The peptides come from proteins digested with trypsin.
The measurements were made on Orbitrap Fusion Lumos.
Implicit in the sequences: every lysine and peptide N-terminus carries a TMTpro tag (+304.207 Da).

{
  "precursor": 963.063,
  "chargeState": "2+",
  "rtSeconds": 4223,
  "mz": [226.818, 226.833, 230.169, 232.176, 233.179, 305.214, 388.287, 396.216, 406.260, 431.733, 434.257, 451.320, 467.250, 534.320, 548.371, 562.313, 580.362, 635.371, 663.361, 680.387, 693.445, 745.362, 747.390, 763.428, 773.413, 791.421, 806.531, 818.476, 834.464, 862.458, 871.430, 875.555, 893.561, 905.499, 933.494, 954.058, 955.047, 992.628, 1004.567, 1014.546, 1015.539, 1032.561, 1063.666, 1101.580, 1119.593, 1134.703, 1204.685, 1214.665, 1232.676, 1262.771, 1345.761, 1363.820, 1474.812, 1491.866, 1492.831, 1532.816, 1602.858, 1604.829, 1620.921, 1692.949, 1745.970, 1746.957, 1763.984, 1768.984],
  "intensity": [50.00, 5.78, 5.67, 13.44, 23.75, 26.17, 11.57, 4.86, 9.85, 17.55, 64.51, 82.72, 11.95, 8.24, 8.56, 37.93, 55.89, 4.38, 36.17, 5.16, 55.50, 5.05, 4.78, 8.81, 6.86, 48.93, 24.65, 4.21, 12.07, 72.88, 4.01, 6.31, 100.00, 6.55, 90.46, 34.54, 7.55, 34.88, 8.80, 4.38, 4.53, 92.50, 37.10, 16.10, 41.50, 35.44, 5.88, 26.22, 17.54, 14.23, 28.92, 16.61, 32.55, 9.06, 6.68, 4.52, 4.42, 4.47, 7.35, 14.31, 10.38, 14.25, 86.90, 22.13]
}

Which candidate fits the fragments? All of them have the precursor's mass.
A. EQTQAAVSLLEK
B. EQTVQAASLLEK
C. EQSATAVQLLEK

A, peptide EQTQAAVSLLEK. Matches (b and y ions) = 22 for A, 16 for B and 12 for C.

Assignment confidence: firm, 99%
Assigned peaks: 305.214 [cleaved tag], 406.260 [a1], 434.257 [b1], 451.320 [y1], 534.320 [a2], 562.313 [b2], 580.362 [y2], 635.371 [a3], 663.361 [b3], 693.445 [y3], 763.428 [a4], 773.413 [b4-H2O], 791.421 [b4], 806.531 [y4], 834.464 [a5], 862.458 [b5], 875.555 [y5-H2O], 893.561 [y5], 905.499 [a6], 933.494 [b6], 954.058 [precursor-H2O²⁺], 992.628 [y6], 1004.567 [a7], 1014.546 [b7-H2O], 1015.539 [b7-NH3], 1032.561 [b7], 1063.666 [y7], 1101.580 [b8-H2O], 1119.593 [b8], 1134.703 [y8], 1204.685 [a9], 1214.665 [b9-H2O], 1232.676 [b9], 1262.771 [y9], 1345.761 [b10], 1363.820 [y10], 1474.812 [b11], 1491.866 [y11]